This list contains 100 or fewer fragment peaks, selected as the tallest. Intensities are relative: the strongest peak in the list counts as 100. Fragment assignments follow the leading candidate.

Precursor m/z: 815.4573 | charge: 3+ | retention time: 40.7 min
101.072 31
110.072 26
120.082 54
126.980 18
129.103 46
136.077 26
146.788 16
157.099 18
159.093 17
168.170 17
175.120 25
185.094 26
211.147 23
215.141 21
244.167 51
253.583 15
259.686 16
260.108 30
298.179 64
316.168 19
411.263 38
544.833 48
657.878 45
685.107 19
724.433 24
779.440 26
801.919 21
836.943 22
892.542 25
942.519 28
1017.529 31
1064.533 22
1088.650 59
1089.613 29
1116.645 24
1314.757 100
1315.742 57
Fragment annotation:
244.167 → y2 +PK
779.440 → y7
892.542 → y8 +I
1088.650 → y10 +PV
544.833 → y10(2+)
1314.757 → y12 +PE
657.878 → y12(2+)
1017.529 → y18(2+)
185.094 → b2 +SP
298.179 → b3 +I
411.263 → b4 +I
724.433 → b7 +LEA
129.103 → y1-18
942.519 → b17-18(2+)
157.099 → a2
211.147 → PI internal
260.108 → MQ internal
101.072 → imm Q
110.072 → imm H
120.082 → imm F
Proposed sequence: SPIILEAMQFPEPVIHVAVEPK (90%)
PTMs: none
Chemical formula: C114H182N26O31S
Bonds covered: 9 of 21
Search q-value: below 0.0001
From protein: Elongation factor G (fusA, A0A8S0W1Y7)
Protein's organism: Acididesulfobacillus acetoxydans
Order not shown by the fragments: S1-P2, L5-A7, M8-F10, P11-E12, P13-V14, H16-E20, P21-K22

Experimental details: The sample analysed here came from Acididesulfobacillus acetoxydans. The digestion used trypsin. The peptide ions were fragmented by HCD; the mass spectrometer was Orbitrap Exploris 480.